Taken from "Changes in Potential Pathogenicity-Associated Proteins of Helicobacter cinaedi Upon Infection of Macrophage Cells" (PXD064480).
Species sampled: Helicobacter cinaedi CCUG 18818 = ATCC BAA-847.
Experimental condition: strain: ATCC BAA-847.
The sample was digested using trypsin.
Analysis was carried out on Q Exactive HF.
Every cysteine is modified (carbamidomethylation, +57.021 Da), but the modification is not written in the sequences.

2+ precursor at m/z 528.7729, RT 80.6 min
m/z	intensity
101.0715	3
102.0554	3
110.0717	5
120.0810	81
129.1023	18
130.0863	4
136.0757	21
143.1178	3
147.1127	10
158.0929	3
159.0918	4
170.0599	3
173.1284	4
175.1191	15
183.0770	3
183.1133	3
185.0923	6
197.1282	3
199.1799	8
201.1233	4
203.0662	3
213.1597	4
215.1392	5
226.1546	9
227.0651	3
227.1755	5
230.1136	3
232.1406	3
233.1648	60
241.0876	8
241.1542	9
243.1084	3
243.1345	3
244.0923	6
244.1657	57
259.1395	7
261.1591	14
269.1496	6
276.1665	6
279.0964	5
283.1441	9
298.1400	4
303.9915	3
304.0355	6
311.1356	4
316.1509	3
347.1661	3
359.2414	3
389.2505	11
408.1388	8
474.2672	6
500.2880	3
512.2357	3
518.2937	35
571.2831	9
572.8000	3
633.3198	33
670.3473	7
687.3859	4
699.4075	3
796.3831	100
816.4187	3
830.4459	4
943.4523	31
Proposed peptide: LFYDEITR, 99%
Modified residues: none | Formula: C49H73N11O15 | Precursor error: +2.4 ppm | Intensity explained: 62% | Cleavages seen: 7 of 7 | Species: Helicobacter cinaedi | Observed mass: 1055.531 Da | Order taken from the database: none
Ion assignments:
101.0715	3	?
102.0554	3	imm. E
110.0717	5	?
120.0810	81	imm. F
129.1023	18	?
130.0863	4	?
136.0757	21	imm. Y
143.1178	3	?
147.1127	10	?
158.0929	3	y1-NH3
159.0918	4	?
170.0599	3	?
173.1284	4	?
175.1191	15	y1
183.0770	3	?
183.1133	3	?
185.0923	6	?
197.1282	3	int IT-H2O
199.1799	8	?
201.1233	4	?
203.0662	3	?
213.1597	4	?
215.1392	5	int IT
226.1546	9	?
227.0651	3	?
227.1755	5	?
230.1136	3	?
232.1406	3	?
233.1648	60	a2
241.0876	8	?
241.1542	9	?
243.1084	3	?
243.1345	3	int EI
244.0923	6	?
244.1657	57	?
259.1395	7	y2-NH3
261.1591	14	b2
269.1496	6	?
276.1665	6	y2
279.0964	5	int YD
283.1441	9	?
298.1400	4	?
303.9915	3	?
304.0355	6	?
311.1356	4	?
316.1509	3	?
347.1661	3	?
359.2414	3	?
389.2505	11	y3
408.1388	8	int YDE
474.2672	6	?
500.2880	3	y4-H2O
512.2357	3	?
518.2937	35	y4
571.2831	9	?
572.8000	3	?
633.3198	33	y5
670.3473	7	?
687.3859	4	?
699.4075	3	?
796.3831	100	y6
816.4187	3	?
830.4459	4	?
943.4523	31	y7